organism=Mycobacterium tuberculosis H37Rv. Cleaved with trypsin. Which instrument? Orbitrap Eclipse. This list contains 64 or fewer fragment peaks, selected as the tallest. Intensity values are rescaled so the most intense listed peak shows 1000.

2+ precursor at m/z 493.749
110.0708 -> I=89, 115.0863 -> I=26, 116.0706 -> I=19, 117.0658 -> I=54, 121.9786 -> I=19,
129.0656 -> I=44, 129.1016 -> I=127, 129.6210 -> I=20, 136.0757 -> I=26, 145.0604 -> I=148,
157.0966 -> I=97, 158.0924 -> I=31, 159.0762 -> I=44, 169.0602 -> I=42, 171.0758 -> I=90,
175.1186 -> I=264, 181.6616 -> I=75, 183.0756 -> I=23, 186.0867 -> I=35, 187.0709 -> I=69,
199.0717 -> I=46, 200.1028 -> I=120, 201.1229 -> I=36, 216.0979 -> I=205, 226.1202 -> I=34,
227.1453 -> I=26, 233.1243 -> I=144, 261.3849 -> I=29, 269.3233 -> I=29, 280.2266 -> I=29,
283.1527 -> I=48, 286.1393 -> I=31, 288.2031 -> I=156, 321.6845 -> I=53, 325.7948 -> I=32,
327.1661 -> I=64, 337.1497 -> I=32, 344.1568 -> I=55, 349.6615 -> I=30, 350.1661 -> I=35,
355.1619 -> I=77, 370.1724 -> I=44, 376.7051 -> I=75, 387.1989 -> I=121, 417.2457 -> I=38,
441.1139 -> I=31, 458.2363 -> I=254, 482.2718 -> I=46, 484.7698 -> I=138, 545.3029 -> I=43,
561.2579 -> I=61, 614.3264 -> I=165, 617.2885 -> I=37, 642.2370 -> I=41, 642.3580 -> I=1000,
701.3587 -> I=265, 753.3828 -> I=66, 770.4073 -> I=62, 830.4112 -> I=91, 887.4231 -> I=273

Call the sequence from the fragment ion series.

The 2+ precursor at m/z 493.749 corresponds to a neutral mass of 985.483 Da.

y series, read from the C-terminus, starting from water plus a proton (19.018):
y1 175.1186: +156.1008 = R
y3 387.1989: +212.0803 = a gap, perhaps D + P
y4 458.2363: +71.0374 = A
y(n) 614.3264: +156.0901 = a gap, perhaps R, or G + V
y(n) 701.3587: +87.0323 = S
y(n) 887.4231: +186.0644 = a gap, perhaps W, or A + D, or E + G
End of the y ladder to MH+: 99.07 = V

Reading from the N-terminal end, the b series starts at a proton (1.007):
b(n) 157.0966: +156.0893 = a gap, perhaps R, or G + V
b(n) 286.1393: +129.0427 = E

Between the cleavages of b 157.0966 and y 887.4231, by the precursor mass: 57.02 = G

These steps get as far as VGES<156.0901>A<212.0803>R, leaving the gaps open.

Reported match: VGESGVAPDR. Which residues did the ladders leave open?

The gap of 156.0901 is GV, calculated 156.090.
The gap of 212.0803 is PD, calculated 212.080.
Its calculated mass is 985.483 Da, and the precursor gives 985.483.

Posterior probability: 99%
Labelled peaks: {"y1": 175.1186, "y3": 387.1989, "y4": 458.2363, "y6": 614.3264, "y7": 701.3587, "y9": 887.4231, "b2": 157.0966, "b3": 286.1393, "y1-NH3": 158.0924, "y3-NH3": 370.1724, "b4-H2O": 355.1619, "a2": 129.1016}
Looks chimeric with: SGAQPQEIR [z=2] - b2 145.0604, b3 216.0979, y2 288.2031, b4 344.1568, y3 417.2457, y4 545.3029, y5 642.3580